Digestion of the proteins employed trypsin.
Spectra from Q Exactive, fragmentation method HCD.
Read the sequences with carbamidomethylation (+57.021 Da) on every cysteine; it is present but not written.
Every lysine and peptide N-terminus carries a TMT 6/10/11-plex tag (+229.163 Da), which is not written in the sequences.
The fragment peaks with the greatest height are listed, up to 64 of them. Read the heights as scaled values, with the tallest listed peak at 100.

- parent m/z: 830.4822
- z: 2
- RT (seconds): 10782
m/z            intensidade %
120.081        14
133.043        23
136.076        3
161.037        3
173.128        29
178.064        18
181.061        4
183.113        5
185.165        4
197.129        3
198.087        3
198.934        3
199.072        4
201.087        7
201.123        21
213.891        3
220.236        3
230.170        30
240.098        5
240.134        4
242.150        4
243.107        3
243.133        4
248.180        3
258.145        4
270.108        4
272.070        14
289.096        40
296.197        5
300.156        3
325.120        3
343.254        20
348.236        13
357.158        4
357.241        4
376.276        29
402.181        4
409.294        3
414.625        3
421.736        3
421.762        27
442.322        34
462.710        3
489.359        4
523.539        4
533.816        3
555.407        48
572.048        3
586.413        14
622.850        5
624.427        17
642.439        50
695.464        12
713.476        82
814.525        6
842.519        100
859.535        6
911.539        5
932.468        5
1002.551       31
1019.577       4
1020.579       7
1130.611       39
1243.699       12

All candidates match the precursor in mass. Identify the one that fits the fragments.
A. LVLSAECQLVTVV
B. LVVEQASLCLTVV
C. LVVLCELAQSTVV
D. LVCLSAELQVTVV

A, namely LVLSAECQLVTVV. The number of matched b and y ions is 9 for A, 2 for B, 2 for C and 4 for D.

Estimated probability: 0.99
Ion assignments:
133.04,imm. C(cam)
173.13,int(LS-CO)
183.11,int(LS-H2O)
201.09,int(AE)
201.12,int(LS)
230.17,cleaved tag
242.15,int(QL)
289.10,int(CQ)
343.25,b1
402.18,int(CQL)
442.32,b2
555.41,b3
624.43,b4-H2O
642.44,b4
695.46,b5-H2O
713.48,b5
814.53,a6
842.52,b6
1002.55,b7
1130.61,b8
1243.70,b9